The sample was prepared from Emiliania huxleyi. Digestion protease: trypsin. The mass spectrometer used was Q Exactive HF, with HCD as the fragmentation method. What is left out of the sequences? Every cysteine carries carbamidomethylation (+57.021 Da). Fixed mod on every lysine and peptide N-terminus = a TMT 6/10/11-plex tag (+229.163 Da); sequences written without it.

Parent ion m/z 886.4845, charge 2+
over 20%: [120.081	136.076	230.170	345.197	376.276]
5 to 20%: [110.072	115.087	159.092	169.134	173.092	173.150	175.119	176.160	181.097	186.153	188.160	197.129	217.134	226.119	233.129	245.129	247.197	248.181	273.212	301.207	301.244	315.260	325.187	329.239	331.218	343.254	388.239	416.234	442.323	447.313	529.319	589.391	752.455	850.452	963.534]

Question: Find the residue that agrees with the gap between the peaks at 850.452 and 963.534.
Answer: The spacing of 113.082 matches leucine or isoleucine (L/I), whose residue mass is 113.084.

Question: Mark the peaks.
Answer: y_1+ (175.12); b_1+ (345.20); b_2+ (416.23); b_3+ (529.32); b_6+ (850.45); b_7+ (963.53); a_2+ (388.24); int(PQV) (325.19); imm F (120.08); imm Y (136.08); whole tag (230.17)

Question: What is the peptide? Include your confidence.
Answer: DALSYALYPQVFR (prob. 0.99)

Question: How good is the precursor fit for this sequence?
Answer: theoretical_mz=886.4827; error=+2.1 ppm.

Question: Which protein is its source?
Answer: pyruvate carboxylase (EHUX00137_LOCUS17370, A0A7S3SBE0), residues 1101 to 1113; it is shared, with other genes numbering 3.

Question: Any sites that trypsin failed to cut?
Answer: No missed sites.

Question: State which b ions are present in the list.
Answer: b1, b2, b3, b6 and b7.